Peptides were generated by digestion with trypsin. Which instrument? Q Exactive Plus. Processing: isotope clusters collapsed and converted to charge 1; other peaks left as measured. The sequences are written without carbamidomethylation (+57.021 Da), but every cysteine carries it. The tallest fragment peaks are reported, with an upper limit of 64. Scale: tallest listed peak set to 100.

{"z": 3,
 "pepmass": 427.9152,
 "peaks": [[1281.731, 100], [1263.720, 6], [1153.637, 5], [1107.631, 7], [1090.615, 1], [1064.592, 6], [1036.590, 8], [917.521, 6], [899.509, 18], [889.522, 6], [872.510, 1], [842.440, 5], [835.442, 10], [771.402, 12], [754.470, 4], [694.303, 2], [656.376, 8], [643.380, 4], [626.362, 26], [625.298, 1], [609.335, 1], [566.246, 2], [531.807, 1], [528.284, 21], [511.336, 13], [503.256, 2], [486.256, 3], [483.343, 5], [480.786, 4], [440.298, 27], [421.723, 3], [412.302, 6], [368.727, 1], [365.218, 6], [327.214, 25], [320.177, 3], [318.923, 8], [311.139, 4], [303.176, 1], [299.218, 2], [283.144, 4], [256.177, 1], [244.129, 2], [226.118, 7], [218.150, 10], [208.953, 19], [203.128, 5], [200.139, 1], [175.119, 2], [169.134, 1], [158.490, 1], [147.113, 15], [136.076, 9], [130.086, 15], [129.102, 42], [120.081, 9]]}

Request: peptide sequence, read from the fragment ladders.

Converting the precursor at m/z 427.9152 (3+) to neutral mass gives 1280.724 Da.

We read the y series from the C-terminus, starting from water plus a proton (19.018):
y1 147.113: +128.095 = K
y2 218.150: +71.037 = A
y3 365.218: +147.068 = F
y4 528.284: +163.066 = Y
y5 656.376: +128.092 = K
y6 771.402: +115.026 = D
y7 842.440: +71.038 = A
The last y ion falls 439.29 short of MH+, which corresponds to a gap, not read here

b ladder, read from the N-terminal end, beginning with a proton (1.007):
b2 256.177: +255.170 = a gap, perhaps R + V
b3 327.214: +71.037 = A
b4 440.298: +113.084 = L/I
b5 511.336: +71.038 = A
b6 626.362: +115.026 = D
b8 917.521: +291.159 = a gap, perhaps K + Y
b9 1064.592: +147.071 = F
Delta mass, final b ion to full peptide (MH+ minus water): 199.13 = a gap, perhaps A + K

What the steps support is (255.170 Da)ALADKYFAK; they leave the rest open. Read L as L or I.

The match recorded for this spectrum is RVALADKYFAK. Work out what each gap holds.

Gap 255.170 -> RV (255.170)
The peptide's calculated mass is 1280.724 Da.

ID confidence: secure
What each peak is: y1 (147.113) | y2 (218.150) | y3 (365.218) | y4 (528.284) | y5 (656.376) | y6 (771.402) | y7 (842.440) | y7++ (421.723) | b2 (256.177) | b3 (327.214) | b4 (440.298) | b5 (511.336) | b6 (626.362) | b8 (917.521) | b9 (1064.592) | y1-H2O (129.102) | y1-NH3 (130.086) | y2-H2O (200.139) | y5-NH3++ (320.177) | b2-NH3++ (120.081) | b6-NH3 (609.335) | b7-H2O++ (368.727) | b8-H2O (899.509) | a3 (299.218) | a4 (412.302) | a5 (483.343) | a8 (889.522) | a9 (1036.590) | precursor (1281.731) | int(DK) (244.129) | int(YF-CO) (283.144) | int(YF) (311.139) | imm Y (136.076)